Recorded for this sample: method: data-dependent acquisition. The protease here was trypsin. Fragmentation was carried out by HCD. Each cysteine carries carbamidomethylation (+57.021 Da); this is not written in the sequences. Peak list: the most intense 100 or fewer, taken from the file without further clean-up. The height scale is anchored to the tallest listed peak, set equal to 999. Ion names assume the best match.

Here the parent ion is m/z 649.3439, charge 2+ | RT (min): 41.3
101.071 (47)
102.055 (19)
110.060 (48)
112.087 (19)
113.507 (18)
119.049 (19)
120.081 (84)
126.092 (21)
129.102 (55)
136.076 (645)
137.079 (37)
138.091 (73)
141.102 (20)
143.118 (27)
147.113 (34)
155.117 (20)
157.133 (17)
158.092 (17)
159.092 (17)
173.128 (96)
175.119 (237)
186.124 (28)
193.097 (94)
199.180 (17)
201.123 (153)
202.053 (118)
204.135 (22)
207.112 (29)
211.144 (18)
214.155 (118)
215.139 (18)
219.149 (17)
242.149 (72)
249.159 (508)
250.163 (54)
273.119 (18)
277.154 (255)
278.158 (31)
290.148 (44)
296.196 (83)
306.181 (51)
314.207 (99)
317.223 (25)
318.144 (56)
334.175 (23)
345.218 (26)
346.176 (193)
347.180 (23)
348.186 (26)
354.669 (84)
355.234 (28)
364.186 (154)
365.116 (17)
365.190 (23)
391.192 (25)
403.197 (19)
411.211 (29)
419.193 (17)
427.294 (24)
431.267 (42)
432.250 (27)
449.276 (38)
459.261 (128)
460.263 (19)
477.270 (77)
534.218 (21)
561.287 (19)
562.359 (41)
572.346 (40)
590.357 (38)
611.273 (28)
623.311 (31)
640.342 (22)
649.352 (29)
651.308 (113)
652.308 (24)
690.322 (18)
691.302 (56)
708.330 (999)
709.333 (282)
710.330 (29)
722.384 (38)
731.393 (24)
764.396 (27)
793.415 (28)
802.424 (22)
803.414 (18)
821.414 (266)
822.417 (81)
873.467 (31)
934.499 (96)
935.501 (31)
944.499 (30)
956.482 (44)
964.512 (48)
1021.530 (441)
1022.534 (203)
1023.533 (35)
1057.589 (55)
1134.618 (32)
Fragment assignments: none
Assignment: unknown
Precursor neutral mass: 1296.673 Da